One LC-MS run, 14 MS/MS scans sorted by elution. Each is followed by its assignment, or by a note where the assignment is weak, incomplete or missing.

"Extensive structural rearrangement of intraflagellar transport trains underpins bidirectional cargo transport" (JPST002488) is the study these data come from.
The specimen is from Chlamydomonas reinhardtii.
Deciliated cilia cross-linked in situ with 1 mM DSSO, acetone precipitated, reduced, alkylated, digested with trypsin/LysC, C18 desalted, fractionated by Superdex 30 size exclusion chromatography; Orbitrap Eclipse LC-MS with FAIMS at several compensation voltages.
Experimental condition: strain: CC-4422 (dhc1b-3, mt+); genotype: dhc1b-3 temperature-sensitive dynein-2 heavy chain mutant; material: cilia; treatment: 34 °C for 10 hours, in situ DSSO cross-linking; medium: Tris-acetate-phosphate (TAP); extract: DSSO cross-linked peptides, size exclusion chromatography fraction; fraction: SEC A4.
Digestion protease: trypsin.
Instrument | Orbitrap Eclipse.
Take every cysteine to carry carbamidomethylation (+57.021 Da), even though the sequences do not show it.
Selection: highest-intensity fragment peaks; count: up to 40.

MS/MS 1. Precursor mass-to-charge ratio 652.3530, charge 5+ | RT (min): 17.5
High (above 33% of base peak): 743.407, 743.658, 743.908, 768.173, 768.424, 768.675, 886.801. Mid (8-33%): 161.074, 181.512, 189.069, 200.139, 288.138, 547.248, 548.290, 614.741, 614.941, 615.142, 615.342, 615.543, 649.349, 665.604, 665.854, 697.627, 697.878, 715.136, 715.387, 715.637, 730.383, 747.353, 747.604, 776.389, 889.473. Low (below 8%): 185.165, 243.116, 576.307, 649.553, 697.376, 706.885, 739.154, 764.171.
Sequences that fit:
1. GMVIAKPGTITPHTKFEAQVYVLTKEEGGR (90%)
Mods: none
Monoisotopic mass: 3256.7278 Da
Matched intensity: 27%
Bonds covered: 8 of 29
Order taken from the database: G1-M2, I4-K6, P7-T11, P12-V20, Y21-V22, T24-K25, E26-R30
Peak identities: 886.801: y24^3+, 161.074: a2, 189.069: b2, 615.142: y28^5+ 2nd isotope, 614.941: y28^5+ isotope, 288.138: b3, 614.741: y28^5+, 615.342: y28^5+ 3rd isotope, 776.389: y7, 730.383: y19^3+, 889.473: y8, 547.248: y5, 576.307: y10^2+

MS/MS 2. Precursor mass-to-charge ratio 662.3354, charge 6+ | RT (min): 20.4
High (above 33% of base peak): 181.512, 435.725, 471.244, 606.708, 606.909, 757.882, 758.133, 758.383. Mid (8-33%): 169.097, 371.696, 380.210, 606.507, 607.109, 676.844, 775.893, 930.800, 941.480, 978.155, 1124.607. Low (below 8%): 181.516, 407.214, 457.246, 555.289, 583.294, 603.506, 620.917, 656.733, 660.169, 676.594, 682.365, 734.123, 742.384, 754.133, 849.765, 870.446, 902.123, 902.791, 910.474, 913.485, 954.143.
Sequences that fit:
1. VSRPSSQQAPAASGTGSISGHGCAPLFHVTLEVVDGHVR (60%)
Peak identities: 471.244: b9^2+, 435.725: b8^2+, 941.480: b9, 169.097: b2-H2O, 1124.607: y10, 371.696: b7^2+, 954.143: y28^3+, 742.384: b7, 583.294: y5, 682.365: y6, 913.485: a9, 555.289: b11^2+, 910.474: y8, 870.446: b8

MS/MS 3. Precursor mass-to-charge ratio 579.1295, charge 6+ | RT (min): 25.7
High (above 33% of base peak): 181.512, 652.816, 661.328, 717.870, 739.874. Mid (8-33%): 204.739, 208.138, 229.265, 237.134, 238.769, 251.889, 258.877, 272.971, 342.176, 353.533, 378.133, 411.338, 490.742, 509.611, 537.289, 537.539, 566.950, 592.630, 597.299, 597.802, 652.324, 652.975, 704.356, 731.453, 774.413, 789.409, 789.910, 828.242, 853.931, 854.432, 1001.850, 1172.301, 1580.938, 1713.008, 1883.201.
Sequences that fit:
1. VHVKGDKPCIDSAAVESELIQNVLDHENGPAK (90%)
Mods: only the fixed ones
Monoisotopic mass: 3468.7307 Da
Matched intensity: 55%
Bonds covered: 10 of 31
Order taken from the database: V1-H2, V3-A13, S17-E18, N22-V23, L24-K32
Peak identities: 739.874: b14^2+, 717.870: y13^2+, 652.816: y12-NH3^2+, 661.328: y12^2+, 789.910: b15^2+ isotope, 704.356: b13^2+, 774.413: y14^2+, 854.432: b16^2+ isotope, 597.802: y11^2+ isotope, 789.409: b15^2+, 652.324: y12-H2O^2+, 597.299: y11^2+, 237.134: b2, 853.931: b16^2+, 490.742: y9^2+, 342.176: internal QNV

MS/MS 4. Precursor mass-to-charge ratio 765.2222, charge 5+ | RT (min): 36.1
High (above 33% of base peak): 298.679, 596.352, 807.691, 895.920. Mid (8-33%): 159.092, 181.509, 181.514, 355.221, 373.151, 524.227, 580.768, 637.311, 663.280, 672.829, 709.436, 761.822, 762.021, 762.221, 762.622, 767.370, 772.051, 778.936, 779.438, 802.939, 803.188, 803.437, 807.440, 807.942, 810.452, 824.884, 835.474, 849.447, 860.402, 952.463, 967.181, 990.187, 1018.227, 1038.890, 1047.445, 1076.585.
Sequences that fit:
1. EGWIVGKPAILLHTSDGGANWERIPLSSKLPGAPVR (60%)
Peak identities: 596.352: y6, 298.679: y6^2+, 762.021: parent-NH3^5+ isotope, 761.822: parent-NH3^5+, 355.221: y7^2+, 762.221: parent-NH3^5+ 2nd isotope, 159.092: imm. W, 373.151: b3, 709.436: y7, 1018.227: y29^3+

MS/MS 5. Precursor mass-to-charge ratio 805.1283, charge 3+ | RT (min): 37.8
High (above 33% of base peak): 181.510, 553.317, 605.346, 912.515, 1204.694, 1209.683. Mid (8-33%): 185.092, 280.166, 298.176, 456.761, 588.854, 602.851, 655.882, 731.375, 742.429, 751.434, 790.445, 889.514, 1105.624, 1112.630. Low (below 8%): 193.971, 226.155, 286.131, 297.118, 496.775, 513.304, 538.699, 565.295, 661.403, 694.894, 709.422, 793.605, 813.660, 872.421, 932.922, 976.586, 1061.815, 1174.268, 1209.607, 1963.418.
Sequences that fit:
1. TTLPKPAPLGEVPSLPEAEIVVR (90%)
Mods: none
Monoisotopic mass: 2412.3628 Da
Matched intensity: 74%
Bonds covered: 7 of 22
Order taken from the database: T1-A7, P8-G10, P16-R23
Peak identities: 912.515: y8, 1209.683: y11, 605.346: y11^2+, 1204.694: b12, 553.317: b11^2+, 602.851: b12^2+, 1105.624: b11, 298.176: b3-H2O, 456.761: y8^2+, 751.434: b15^2+, 185.092: b2-H2O, 742.429: b15-H2O^2+, 1112.630: y10, 976.586: b10, 694.894: b14^2+, 513.304: y9^2+, 226.155: internal PK, 565.295: internal PAPLGE, 709.422: b7

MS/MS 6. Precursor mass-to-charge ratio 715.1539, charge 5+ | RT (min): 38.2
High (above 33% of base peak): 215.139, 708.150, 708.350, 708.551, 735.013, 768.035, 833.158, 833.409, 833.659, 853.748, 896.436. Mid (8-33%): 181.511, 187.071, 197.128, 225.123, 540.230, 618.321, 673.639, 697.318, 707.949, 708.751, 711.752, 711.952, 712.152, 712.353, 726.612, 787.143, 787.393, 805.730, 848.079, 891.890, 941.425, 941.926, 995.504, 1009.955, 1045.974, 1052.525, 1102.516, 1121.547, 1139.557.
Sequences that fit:
1. ELGEELKDVGSIVIAHVDCTTDRDVCTNAQVK (90%)
Mods: only the fixed ones
Monoisotopic mass: 3570.7294 Da
Matched intensity: 52%
Bonds covered: 8 of 31
Order taken from the database: E1-V9, G10-S11, D18-K32
Peak identities: 768.035: y20^3+, 896.436: b8-H2O, 735.013: y19^3+, 853.748: y23^3+, 215.139: a2, 711.752: parent-NH3^5+, 697.318: y18^3+, 805.730: y21^3+, 712.152: parent-NH3^5+ 2nd isotope, 712.353: parent-NH3^5+ 3rd isotope, 1139.557: b11-H2O, 711.952: parent-NH3^5+ isotope, 187.071: internal GE, 891.890: y15^2+, 941.926: y16^2+ isotope, 673.639: y17^3+, 995.504: b9-H2O, 1009.955: y17^2+, 941.425: y16^2+, 225.123: b2-H2O, 1052.525: b10-H2O, 540.230: b5-H2O

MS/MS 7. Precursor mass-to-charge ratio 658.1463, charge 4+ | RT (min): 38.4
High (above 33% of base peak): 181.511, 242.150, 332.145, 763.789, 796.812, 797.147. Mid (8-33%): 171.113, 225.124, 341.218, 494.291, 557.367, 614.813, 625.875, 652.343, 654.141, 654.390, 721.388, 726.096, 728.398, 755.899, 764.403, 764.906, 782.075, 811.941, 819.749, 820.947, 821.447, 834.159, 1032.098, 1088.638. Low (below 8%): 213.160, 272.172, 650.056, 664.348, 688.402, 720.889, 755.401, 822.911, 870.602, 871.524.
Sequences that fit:
1. LQVIIDGVDRTPKPLLSLNPTVLK (90%)
Mods: none
Monoisotopic mass: 2628.5578 Da
Matched intensity: 47%
Bonds covered: 7 of 23
Order taken from the database: L1-Q2, G7-L16, S17-N19, P20-K24
Peak identities: 797.147: y22^3+ isotope, 796.812: y22^3+, 242.150: b2, 763.789: y21^3+, 726.096: y20^3+, 225.124: b2-NH3, 1032.098: y19^2+, 557.367: y5, 1088.638: y20^2+, 341.218: b3, 871.524: y8, 650.056: y18^3+, 688.402: y19^3+

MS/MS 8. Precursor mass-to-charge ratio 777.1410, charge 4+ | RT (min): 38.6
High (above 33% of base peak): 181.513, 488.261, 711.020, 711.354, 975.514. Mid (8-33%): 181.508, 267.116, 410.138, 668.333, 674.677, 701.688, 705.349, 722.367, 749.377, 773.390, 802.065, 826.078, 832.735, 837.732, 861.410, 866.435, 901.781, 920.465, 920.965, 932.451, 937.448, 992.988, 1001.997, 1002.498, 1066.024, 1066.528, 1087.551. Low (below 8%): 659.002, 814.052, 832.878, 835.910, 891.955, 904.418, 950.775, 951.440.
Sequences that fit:
1. ALDKAFDEAAHKAATELGYQPDDQFLLK (60%)
Peak identities: 975.514: y8, 711.354: b20^3+ isotope, 711.020: b20^3+, 488.261: y8^2+, 1066.528: b20^2+ isotope, 1002.498: b19^2+ isotope, 1066.024: b20^2+, 1001.997: b19^2+, 668.333: b19^3+, 920.465: b18^2+, 992.988: b19-H2O^2+, 891.955: b17^2+

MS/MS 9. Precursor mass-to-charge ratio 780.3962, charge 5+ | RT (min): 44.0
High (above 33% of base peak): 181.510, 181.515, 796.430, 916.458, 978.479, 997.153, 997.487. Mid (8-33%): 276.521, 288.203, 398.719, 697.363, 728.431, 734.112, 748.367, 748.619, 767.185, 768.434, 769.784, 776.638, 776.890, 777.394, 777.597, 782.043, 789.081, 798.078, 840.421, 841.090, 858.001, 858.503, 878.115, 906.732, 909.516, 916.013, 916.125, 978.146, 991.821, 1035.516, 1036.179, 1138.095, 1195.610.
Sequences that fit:
1. ARLSPDGVLGGEDIEDFCHDLREPQLLHPLTELR (60%)
Peak identities: 796.430: b8, 997.487: y25^3+ isotope, 978.479: y24^3+ isotope, 997.153: y25^3+, 697.363: b7, 858.503: y14^2+ isotope, 398.719: b8^2+, 728.431: y6, 909.516: b9, 858.001: y14^2+, 768.434: a8, 978.146: y24^3+, 916.125: y22^3+, 288.203: y2

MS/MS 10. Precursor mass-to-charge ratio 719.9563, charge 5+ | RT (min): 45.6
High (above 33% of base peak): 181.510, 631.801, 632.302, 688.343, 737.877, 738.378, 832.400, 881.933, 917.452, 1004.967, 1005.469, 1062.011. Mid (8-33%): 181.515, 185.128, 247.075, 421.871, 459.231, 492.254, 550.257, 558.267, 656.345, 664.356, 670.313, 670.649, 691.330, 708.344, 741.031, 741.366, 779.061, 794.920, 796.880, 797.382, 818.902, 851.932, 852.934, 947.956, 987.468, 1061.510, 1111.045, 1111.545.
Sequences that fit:
1. TLEDKLREYNESNAVMDLVLFQQAM(+15.99)EHVTR (90%)
Mods: oxidation on M25
Monoisotopic mass: 3594.7447 Da
Matched intensity: 78%
Bonds covered: 10 of 29
Order taken from the database: T1-N13, Q23-R30
Peak identities: 688.343: y11^2+, 1005.469: b17^2+ isotope, 632.302: y10^2+ isotope, 832.400: b14^2+, 631.801: y10^2+, 1004.967: b17^2+, 738.378: y12^2+ isotope, 737.877: y12^2+, 881.933: b15^2+, 1062.011: b18^2+ isotope, 917.452: y15^2+, 1111.545: b19^2+ isotope, 558.267: y9^2+, 1061.510: b18^2+, 741.366: b19^3+ isotope, 1111.045: b19^2+, 797.382: b13^2+ isotope, 670.649: b17^3+ isotope, 796.880: b13^2+, 851.932: y14^2+, 492.254: y12^3+, 247.075: internal MD, 987.468: y8, 670.313: b17^3+, 656.345: y11-CH4SO^2+, 459.231: y11^3+, 741.031: b19^3+

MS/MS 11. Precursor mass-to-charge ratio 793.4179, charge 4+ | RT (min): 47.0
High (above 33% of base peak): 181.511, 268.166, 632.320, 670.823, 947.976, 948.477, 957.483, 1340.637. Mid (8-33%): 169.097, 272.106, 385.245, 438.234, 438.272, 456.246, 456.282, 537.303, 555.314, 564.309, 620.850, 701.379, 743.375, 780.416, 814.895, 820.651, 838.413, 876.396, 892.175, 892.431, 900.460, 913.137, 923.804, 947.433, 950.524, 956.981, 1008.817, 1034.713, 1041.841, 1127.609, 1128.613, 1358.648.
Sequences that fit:
1. ATLVAPTSVAFSLPAVSSLPAATAAADCNAAVR (60%)
Peak identities: 948.477: y20-NH3^2+, 268.166: b3-H2O, 947.976: y20-H2O^2+, 1340.637: y14-H2O, 957.483: y20^2+ isotope, 670.823: y14-H2O^2+, 956.981: y20^2+, 1358.648: y14, 555.314: internal PAVSSL, 385.245: b4, 456.282: b5, 438.272: b5-H2O, 947.433: y9, 169.097: internal AP, 814.895: y17-NH3^2+, 876.396: y8, 1127.609: b12-H2O, 456.246: internal PTSVA

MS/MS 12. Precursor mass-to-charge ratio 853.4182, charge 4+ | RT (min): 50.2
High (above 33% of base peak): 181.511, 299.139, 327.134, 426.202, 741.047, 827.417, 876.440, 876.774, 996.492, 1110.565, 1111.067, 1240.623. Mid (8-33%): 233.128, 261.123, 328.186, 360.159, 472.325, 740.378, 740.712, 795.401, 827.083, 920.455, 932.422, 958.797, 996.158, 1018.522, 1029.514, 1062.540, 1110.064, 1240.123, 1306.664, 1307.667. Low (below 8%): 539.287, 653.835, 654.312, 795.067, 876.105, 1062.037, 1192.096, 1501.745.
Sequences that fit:
1. YYVLDMFPYPSGAGLHVGHPEGYTATDILAR (90%)
Mods: none
Monoisotopic mass: 3409.6441 Da
Matched intensity: 55%
Bonds covered: 9 of 30
Order taken from the database: P8-Y9, P10-H19, P20-D27, I28-R31
Peak identities: 1111.067: y22^2+ 2nd isotope, 327.134: b2, 299.139: a2, 1110.565: y22^2+ isotope, 741.047: y22^3+ 2nd isotope, 426.202: b3, 740.712: y22^3+ isotope, 1110.064: y22^2+, 1307.667: y12 isotope, 827.083: y24^3+, 1306.664: y12, 328.186: internal VLD, 740.378: y22^3+, 1240.123: y24^2+, 932.422: b7, 472.325: y4, 360.159: internal LDM, 653.835: y12^2+, 876.105: y25^3+, 654.312: b5, 539.287: b4

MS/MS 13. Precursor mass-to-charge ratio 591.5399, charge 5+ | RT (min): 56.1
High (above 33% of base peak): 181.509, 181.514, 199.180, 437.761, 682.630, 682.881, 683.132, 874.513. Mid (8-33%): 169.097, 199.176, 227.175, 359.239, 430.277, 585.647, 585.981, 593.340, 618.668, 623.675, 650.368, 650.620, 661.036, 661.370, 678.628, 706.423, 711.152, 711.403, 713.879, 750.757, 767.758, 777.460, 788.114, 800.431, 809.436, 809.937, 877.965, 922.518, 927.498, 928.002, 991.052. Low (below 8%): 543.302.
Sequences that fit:
1. LLEGLKPALLLDMHVAEHVPALYAAIR (90%)
Mods: none
Monoisotopic mass: 2952.6623 Da
Matched intensity: 43%
Bonds covered: 9 of 26
Order taken from the database: E3-E17, A25-R27
Peak identities: 437.761: y8^2+, 874.513: y8, 199.180: a2, 227.175: b2, 593.340: y5, 706.423: y6, 661.370: b18^3+ isotope, 430.277: y4, 169.097: internal PA, 777.460: y7, 922.518: b17^2+, 661.036: b18^3+, 359.239: y3, 991.052: b18^2+

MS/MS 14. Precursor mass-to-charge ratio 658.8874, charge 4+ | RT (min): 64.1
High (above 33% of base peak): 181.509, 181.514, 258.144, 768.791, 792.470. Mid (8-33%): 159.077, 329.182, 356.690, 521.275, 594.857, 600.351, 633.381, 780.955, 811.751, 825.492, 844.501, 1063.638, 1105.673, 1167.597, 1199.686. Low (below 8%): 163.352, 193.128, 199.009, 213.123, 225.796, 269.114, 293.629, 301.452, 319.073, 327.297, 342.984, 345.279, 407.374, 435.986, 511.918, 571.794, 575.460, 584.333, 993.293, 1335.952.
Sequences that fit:
1. TGVAPVLRGVEIGLAHGFLLAGPFIK (60%)
Peak identities: 792.470: y23^3+, 768.791: y22^3+, 258.144: b3, 825.492: y24^3+, 844.501: y25^3+, 329.182: b4, 159.077: b2, 600.351: y11^2+, 1199.686: y11